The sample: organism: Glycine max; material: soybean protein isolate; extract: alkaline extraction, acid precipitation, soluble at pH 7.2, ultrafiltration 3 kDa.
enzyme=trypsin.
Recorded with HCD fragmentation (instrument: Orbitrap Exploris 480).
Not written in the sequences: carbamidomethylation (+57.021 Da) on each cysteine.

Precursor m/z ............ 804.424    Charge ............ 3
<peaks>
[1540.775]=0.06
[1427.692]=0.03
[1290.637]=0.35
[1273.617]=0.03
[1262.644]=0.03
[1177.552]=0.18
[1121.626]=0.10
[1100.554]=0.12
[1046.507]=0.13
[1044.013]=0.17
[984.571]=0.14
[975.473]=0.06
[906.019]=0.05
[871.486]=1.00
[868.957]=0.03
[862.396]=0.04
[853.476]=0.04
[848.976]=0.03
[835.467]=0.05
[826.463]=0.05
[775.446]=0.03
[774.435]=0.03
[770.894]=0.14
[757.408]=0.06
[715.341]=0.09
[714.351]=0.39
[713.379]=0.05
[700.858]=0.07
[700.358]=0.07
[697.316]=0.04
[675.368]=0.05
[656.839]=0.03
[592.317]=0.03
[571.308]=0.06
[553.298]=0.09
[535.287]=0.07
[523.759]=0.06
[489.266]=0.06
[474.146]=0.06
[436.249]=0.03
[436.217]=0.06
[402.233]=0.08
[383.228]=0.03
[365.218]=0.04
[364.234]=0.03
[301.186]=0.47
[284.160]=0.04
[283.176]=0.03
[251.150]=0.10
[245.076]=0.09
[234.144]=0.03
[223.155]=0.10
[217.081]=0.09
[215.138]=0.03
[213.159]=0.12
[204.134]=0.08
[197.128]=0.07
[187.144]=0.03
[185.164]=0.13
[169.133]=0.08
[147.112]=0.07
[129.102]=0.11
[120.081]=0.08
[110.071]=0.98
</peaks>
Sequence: DENDKLFLAMLHIPVSVSTPGK, probability 99%
Formula: C108H175N27O33S
Calculated mass: 2410.2566 Da
Residues whose order the peaks leave open: D1-E2, N3-D4, K5-L6, S16-V17
Assigned peaks:
  110.071 imm(H)
  120.081 imm(F)
  129.102 y1-18
  147.112 y1
  169.133 PV-28 internal
  197.128 PV internal
  204.134 y2
  217.081 a2
  223.155 LH-28 internal
  245.076 b2
  251.150 LH internal
  283.176 y3-18
  284.160 y3-17
  301.186 y3
  364.234 LHI internal
  383.228 PVSV internal
  402.233 y4
  436.249 y9^2
  474.146 b4
  489.266 y5
  523.759 b9^2
  571.308 y6-17
  675.368 y7
  697.316 b6-18
  714.351 b12^2
  757.408 y8-17
  770.894 b13^2
  774.435 y8
  775.446 y15^2
  848.976 y16^2
  853.476 y9-18
  862.396 b7
  868.957 b15^2
  871.486 y9
  975.473 b8
  984.571 y10
  1046.507 b9
  1121.626 y11
  1177.552 b10
  1262.644 a11
  1273.617 b11-17
  1290.637 b11
  1427.692 b12
  1540.775 b13